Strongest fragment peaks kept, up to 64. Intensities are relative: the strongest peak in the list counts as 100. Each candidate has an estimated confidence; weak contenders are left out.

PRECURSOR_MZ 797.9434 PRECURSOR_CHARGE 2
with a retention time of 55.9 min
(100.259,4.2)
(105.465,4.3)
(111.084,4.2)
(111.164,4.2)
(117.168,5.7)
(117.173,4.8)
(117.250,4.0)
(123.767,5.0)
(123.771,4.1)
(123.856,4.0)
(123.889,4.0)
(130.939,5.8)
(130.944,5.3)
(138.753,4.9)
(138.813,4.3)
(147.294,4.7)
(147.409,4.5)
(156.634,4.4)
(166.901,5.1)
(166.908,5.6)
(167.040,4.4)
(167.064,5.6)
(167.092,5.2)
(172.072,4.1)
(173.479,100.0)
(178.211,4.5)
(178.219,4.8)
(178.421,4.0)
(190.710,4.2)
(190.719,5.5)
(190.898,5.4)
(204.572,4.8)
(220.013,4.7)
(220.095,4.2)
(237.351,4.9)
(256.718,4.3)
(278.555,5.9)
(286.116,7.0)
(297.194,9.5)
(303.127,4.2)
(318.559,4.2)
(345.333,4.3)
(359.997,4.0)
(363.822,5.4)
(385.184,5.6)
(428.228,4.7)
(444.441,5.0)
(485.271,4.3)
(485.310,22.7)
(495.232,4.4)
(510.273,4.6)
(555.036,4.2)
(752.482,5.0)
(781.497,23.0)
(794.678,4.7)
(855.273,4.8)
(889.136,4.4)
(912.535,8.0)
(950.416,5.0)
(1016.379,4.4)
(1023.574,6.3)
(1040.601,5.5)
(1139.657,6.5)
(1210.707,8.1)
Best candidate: GNNVAVQMPAKPLQK
Estimated probability: 0.99
Formula: C69H119N21O20S
Monoisotopic mass: 1593.8661 Da
Mass error: +3.9 ppm
Matched intensity: 24%
Protein match: Large ribosomal subunit protein bL25 (rplY, Q72BR0)
Residues: 38-52
Protein's organism: Nitratidesulfovibrio vulgaris
Order not shown by the fragments: G1-N2, P9-K11, P12-K15
Fragment annotation:
781.497	y7
485.310	y4
297.194	PAK internal
1210.707	y11
912.535	y8
286.116	b3
1139.657	y10
1023.574	y9-NH3
385.184	b4
1040.601	y9
172.072	b2

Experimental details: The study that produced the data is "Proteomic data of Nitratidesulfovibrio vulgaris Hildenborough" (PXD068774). Sample origin: Nitratidesulfovibrio vulgaris str. Hildenborough. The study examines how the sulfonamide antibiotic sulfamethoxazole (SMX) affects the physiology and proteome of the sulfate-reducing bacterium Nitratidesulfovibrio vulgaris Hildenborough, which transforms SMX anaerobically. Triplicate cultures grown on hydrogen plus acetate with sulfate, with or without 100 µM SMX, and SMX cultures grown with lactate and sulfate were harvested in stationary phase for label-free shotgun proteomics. Experimental condition: strain: Hildenborough DSM 644; material: whole cell pellet; treatment: no sulfamethoxazole; dose: 0 µM; medium: hydrogen, acetate, sulfate; time: day 31, late stationary phase; extract: tryptic digest of crude extract. Digestion protease: trypsin. Mass spectrometer: Orbitrap Fusion. Fragmentation method: HCD.